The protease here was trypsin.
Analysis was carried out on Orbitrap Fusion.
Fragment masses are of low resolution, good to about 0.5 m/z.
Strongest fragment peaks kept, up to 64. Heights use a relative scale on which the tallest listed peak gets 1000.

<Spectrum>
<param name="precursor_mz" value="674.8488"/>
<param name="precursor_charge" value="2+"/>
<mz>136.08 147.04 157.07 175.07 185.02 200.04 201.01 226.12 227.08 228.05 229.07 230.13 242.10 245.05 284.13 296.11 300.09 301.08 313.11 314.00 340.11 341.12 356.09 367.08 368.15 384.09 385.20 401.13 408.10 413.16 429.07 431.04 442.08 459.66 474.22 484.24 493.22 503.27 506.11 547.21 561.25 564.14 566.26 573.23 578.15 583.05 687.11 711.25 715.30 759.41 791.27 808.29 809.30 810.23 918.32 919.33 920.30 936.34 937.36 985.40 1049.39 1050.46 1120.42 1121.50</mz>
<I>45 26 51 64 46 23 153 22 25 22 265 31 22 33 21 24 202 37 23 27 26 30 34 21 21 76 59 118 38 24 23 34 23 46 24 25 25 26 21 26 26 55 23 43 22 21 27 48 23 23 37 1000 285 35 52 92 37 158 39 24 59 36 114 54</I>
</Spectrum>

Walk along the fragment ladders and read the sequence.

The neutral mass is 1347.683 Da for the 2+ precursor at m/z 674.8488.

Starting from water plus a proton (19.018), the y series reads from the C-terminus:
y1 175.07: +156.05 = R
y3 401.13: +226.06 = a gap that may be E + P, or L/I + L/I (this step gives no order)
y4 564.14: +163.01 = Y
y5 711.25: +147.11 = F
y6 808.29: +97.04 = P
y7 936.34: +128.05 = K/Q
y8 1049.39: +113.05 = L/I
y9 1120.42: +71.03 = A
Last y -> MH+ (whole peptide): 228.27 = a gap that may be D + L/I, or E + V, or M + P, or N + N (this step gives no order)

Stepping through the b ions from the N-terminus, beginning from a proton (1.007):
b2 229.07: +228.06 = a gap that may be D + L/I, or E + V, or M + P, or N + N (this step gives no order)
b3 300.09: +71.02 = A
b4 413.16: +113.07 = L/I

Sequence with mass gaps: <228.06>AL(K/Q)PFY<226.06>R. Each L may be isoleucine.

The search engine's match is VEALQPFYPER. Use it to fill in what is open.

228.06 = VE (calculated 228.111)
226.06 = PE (calculated 226.095)
Whole peptide: calculated 1347.682 Da, measured 1347.683.

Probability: 0.99
Assignments: 136.08: immonium Y, 157.07: y1-H2O, 175.07: y1, 201.01: a2, 229.07: b2, 300.09: b3, 356.09: y5++, 384.09: y3-NH3, 401.13: y3, 413.16: b4, 547.21: y4-NH3, 564.14: y4, 711.25: y5, 791.27: y6-NH3, 808.29: y6, 809.30: y6 isotope, 918.32: y7-H2O, 919.33: y7-NH3, 920.30: y7-NH3 isotope, 936.34: y7, 937.36: y7 isotope, 1049.39: y8, 1050.46: y8 isotope, 1120.42: y9, 1121.50: y9 isotope